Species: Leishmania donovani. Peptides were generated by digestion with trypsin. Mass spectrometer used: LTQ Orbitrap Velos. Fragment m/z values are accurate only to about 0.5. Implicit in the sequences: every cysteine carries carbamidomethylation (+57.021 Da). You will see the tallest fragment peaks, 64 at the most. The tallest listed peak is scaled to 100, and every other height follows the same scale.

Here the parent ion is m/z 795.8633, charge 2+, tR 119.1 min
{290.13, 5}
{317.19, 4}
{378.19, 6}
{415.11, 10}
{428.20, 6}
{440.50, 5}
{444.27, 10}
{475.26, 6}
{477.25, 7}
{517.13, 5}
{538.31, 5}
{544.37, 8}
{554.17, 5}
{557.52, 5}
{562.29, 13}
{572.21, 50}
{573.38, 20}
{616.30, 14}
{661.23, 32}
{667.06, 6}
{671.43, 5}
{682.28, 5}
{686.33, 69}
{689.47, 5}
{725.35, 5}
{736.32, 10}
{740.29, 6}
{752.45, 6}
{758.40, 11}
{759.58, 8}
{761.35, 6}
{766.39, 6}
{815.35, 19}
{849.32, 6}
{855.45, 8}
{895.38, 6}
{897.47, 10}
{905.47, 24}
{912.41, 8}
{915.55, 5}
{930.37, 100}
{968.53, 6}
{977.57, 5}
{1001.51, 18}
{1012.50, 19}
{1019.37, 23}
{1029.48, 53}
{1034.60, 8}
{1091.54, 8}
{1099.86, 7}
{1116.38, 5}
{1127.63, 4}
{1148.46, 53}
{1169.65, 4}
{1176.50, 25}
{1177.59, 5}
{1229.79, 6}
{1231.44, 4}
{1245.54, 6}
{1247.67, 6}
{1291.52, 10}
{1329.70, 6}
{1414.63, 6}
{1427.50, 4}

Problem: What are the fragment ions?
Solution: y(2)+ +DR at 290.13; y(4)+ +NA at 475.26; y(5)+ +P at 572.21; y(6)+ +N at 686.33; y(7)+ +E at 815.35; y(8)+ +D at 930.37; y(9)+ +V at 1029.48; y(10)+ +F at 1176.50; y(11)+ +D at 1291.52; b(4)+ at 415.11; b(5)+ +F at 562.29; b(6)+ +V at 661.23; b(8)+ +DE at 905.47; b(9)+ +N at 1019.37; b(10)+ +P at 1116.38; y(5)-H2O+ at 554.17; y(8)-H2O+ at 912.41; y(9)-NH3+ at 1012.50; b(7)-H2O+ at 758.40; b(9)-H2O+ at 1001.51; y(5)+ isotope at 573.38; y(10)+ isotope at 1177.59

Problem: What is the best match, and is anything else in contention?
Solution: DALDFVDENPNADR
Reliability: firm
Other possibilities: none

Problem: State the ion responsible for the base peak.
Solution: Identity of m/z 930.37: y(8)+ - the last 8 residues (DENPNADR), charge 1+.

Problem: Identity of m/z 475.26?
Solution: The ion y(4)+ gives the peak at m/z 475.26; it corresponds to the last 4 residues (NADR), charge 1+.